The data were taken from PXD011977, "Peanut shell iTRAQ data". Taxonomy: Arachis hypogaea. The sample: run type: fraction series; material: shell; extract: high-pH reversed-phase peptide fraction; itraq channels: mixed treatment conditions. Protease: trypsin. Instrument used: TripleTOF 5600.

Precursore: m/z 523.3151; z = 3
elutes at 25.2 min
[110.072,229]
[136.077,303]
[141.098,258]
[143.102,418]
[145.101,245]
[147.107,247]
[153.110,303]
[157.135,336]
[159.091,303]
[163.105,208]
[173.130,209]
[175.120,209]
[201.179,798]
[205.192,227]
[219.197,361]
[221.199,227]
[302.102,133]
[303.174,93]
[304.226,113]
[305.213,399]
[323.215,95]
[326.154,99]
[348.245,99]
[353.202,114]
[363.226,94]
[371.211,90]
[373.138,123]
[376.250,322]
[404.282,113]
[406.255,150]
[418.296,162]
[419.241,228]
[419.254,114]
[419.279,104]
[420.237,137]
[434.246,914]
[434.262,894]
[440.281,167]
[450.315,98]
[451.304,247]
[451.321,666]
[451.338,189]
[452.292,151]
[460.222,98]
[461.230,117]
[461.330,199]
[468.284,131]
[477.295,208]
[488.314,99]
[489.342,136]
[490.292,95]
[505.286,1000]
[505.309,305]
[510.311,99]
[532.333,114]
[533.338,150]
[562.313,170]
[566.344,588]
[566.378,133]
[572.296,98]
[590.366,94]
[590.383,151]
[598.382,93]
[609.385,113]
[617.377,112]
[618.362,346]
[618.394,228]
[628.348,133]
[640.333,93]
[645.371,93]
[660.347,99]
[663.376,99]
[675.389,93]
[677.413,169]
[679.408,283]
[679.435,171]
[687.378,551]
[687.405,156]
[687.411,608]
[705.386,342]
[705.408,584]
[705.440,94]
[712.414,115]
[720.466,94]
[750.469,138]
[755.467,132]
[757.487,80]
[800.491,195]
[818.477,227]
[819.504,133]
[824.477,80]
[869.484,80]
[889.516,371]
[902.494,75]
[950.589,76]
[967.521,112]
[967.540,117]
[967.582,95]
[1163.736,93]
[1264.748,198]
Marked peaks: 451.321 [y1 +K[iTRAQ8plex]]; 566.344 [y2 +D]; 679.435 [y3 +L]; 750.469 [y4 +A]; 950.589 [y6 +SL]; 532.333 [y7++ +I]; 434.262 [b1 +[iTRAQ8plex]-E]; 505.286 [b2 +A]; 618.362 [b3 +I]; 705.408 [b4 +S]; 818.477 [b5 +L]; 889.516 [b6 +A]; 687.405 [b4-H2O]; 800.491 [b5-H2O]; 406.255 [a1]; 477.295 [a2]; 590.383 [a3]; 677.413 [a4]; 305.213 [cleaved tag]
Potential peptides:
1. [iTRAQ8plex]-EAISLALDK[iTRAQ8plex] (99%)
Modifications: an iTRAQ 8-plex tag on the N-terminus and an iTRAQ 8-plex tag on K9 | Elemental formula: C56[13C]14H122N16[15N]2O21 | Share of listed intensity explained: 30% | Cleavages seen: 8 of 8 | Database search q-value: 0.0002 | Order not shown by the fragments: none